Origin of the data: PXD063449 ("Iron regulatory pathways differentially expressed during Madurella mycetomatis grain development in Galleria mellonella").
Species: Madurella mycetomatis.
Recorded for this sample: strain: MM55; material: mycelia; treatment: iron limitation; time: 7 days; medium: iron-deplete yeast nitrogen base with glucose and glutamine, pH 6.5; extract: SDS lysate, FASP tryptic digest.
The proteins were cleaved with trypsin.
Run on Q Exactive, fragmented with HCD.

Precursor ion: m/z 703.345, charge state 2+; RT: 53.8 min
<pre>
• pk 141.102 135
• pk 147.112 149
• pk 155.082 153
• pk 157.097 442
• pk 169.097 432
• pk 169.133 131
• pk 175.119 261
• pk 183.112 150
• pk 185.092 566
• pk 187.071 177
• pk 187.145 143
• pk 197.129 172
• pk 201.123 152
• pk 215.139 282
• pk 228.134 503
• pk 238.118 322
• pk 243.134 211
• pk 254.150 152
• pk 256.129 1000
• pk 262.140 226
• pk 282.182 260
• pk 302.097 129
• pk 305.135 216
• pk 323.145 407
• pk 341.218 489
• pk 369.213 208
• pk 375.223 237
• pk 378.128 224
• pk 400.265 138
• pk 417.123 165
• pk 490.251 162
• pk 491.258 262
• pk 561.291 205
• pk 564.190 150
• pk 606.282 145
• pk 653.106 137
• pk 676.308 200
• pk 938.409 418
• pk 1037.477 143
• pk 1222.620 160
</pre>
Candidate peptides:
#1 SPALVFDDADLDK | secure, 99%
Elemental formula: C62H96N14O23
Monoisotopic mass: 1404.6773 Da
Explained intensity: 66%
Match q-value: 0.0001
Source protein: aldehyde dehydrogenase (NAD(+)) (MMYC01_200883, A0A175WGS3)
Taxon: Madurella mycetomatis
Observed mass: 1404.675 Da
Order taken from the database: S1-P2, F6-D7
Peak annotations: 141.102 [internal PA-28], 147.112 [y1], 157.097 [a2], 169.097 [internal PA], 185.092 [b2], 187.071 [internal DA], 228.134 [a3], 238.118 [b3-18], 256.129 [b3], 262.140 [y2], 282.182 [internal PAL], 302.097 [internal DDA], 341.218 [a4], 369.213 [b4], 375.223 [y3], 378.128 [internal FDD], 417.123 [internal DDAD], 490.251 [y4], 561.291 [y5], 676.308 [y6], 938.409 [y8], 1037.477 [y9]